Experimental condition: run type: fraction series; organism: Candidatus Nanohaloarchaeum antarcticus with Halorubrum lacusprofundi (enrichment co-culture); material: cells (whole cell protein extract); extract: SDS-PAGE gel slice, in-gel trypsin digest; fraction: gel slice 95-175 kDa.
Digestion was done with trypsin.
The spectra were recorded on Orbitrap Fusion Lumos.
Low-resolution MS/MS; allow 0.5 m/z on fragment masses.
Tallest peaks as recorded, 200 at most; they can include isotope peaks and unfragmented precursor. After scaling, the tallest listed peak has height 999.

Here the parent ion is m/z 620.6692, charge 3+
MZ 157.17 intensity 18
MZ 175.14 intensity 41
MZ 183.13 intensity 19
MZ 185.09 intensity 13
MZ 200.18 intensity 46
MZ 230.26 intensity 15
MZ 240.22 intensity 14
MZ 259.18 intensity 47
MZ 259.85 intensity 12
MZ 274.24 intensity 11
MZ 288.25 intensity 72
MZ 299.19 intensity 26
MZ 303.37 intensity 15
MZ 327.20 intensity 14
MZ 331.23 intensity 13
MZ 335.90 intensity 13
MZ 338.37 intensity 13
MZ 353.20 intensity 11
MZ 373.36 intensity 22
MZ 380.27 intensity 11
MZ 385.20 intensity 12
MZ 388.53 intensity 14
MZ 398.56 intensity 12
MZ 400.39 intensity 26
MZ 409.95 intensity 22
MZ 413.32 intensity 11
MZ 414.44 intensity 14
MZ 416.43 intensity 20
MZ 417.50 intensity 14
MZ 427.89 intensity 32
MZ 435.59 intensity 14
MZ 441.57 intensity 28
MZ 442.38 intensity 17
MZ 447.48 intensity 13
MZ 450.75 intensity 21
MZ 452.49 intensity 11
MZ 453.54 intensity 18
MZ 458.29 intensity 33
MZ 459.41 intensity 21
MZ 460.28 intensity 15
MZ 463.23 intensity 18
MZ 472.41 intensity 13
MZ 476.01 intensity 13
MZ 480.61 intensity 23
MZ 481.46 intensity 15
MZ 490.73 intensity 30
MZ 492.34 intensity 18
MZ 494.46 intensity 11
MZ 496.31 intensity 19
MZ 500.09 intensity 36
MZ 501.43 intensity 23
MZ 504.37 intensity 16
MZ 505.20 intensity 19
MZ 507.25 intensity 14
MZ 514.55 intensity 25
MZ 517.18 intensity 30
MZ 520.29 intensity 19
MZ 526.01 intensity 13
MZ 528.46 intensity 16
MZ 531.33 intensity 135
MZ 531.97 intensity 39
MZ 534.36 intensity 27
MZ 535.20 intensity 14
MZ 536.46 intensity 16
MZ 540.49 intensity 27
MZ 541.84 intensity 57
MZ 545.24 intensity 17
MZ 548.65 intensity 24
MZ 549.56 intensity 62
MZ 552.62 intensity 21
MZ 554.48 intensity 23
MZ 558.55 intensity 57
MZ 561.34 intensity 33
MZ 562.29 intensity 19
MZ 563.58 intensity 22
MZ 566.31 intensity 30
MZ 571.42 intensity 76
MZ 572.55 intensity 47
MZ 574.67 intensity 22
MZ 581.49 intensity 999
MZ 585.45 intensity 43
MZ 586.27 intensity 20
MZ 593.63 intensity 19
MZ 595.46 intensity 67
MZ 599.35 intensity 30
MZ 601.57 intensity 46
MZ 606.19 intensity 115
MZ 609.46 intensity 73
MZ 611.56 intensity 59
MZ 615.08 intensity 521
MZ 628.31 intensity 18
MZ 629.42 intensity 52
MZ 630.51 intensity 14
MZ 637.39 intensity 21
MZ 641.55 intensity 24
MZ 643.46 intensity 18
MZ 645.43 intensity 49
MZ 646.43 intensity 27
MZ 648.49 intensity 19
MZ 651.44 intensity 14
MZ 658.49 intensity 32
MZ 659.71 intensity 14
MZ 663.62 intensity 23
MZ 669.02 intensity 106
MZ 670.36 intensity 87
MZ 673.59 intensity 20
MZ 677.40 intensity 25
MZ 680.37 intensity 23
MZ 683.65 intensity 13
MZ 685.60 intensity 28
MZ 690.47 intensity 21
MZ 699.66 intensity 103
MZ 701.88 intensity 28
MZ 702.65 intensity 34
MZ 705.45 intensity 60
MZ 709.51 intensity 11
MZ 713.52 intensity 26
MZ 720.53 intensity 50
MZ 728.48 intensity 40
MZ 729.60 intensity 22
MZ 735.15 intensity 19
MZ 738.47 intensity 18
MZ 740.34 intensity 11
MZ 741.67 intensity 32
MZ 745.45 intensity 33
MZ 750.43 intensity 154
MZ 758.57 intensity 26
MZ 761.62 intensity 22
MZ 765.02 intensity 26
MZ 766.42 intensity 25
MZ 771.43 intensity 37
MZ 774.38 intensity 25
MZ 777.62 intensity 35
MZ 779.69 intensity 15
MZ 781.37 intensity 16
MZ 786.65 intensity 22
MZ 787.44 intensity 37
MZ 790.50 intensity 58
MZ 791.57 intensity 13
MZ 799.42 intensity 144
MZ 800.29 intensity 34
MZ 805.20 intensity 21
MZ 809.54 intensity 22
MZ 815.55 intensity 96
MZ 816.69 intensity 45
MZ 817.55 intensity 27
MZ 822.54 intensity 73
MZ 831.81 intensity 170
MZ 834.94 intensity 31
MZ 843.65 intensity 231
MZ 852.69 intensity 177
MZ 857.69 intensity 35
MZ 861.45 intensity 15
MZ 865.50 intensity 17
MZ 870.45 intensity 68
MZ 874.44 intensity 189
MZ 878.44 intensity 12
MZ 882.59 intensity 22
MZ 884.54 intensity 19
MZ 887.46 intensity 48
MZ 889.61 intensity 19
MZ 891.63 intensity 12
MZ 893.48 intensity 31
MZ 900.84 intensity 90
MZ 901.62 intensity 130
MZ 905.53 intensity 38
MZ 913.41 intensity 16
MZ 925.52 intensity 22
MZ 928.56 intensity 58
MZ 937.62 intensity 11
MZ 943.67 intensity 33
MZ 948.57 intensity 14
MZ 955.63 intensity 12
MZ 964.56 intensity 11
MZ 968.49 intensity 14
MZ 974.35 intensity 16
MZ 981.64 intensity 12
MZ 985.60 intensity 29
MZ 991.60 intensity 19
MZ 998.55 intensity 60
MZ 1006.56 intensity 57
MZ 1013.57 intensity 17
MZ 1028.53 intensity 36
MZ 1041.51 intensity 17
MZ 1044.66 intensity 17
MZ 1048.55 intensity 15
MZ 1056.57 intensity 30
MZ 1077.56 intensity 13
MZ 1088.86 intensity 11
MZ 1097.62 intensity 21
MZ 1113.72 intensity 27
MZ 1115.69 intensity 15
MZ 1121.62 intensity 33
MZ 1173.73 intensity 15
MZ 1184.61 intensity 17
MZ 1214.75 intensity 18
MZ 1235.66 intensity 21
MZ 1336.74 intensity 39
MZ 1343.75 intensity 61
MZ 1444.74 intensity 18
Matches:
1. RATELVETQSVESVRR	0.99
Modifications: none | Monoisotopic mass: 1858.9861 Da | Precursor error: -0.2 ppm | Bond coverage: 9 of 15 | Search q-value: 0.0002 | Precursor neutral mass: 1858.986 Da
Fragment assignments:
175.14 → y1
745.45 → y6
531.33 → y9^2
852.69 → y15^2
458.29 → b4
571.42 → b5
670.36 → b6
799.42 → b7
1028.53 → b9
1343.75 → b12
815.55 → y7-NH3
200.18 → a2
843.65 → b15^2 or y15-H2O^2
615.08 → parent-H2O^3
800.29 → b7 M+1
816.69 → y7-NH3 M+1